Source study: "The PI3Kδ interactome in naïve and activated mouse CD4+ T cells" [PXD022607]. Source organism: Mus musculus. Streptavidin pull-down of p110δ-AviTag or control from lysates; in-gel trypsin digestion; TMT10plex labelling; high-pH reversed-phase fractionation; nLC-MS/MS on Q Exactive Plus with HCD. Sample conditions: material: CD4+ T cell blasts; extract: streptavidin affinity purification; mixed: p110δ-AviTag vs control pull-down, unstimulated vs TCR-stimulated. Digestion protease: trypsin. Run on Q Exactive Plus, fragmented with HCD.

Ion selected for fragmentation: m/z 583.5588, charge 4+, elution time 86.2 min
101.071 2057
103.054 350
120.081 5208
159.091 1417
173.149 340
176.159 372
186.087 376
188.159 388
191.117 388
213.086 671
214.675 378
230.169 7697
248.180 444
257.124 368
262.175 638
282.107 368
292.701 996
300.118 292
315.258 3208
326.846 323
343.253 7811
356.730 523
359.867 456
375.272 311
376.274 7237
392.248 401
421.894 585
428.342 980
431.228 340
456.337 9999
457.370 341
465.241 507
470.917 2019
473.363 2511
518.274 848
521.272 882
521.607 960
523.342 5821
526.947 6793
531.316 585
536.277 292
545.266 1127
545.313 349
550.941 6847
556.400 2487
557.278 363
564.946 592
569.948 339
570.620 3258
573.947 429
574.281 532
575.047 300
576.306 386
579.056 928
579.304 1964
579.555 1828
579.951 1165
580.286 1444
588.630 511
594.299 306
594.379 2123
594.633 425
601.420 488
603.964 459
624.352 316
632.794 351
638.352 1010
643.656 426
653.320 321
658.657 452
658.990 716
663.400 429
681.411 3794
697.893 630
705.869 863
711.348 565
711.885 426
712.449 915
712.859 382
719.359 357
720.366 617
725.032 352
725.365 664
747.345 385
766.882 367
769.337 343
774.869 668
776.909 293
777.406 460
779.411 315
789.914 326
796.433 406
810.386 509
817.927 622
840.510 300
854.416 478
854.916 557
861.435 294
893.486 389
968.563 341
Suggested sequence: unknown
Precursor neutral mass: 2330.206 Da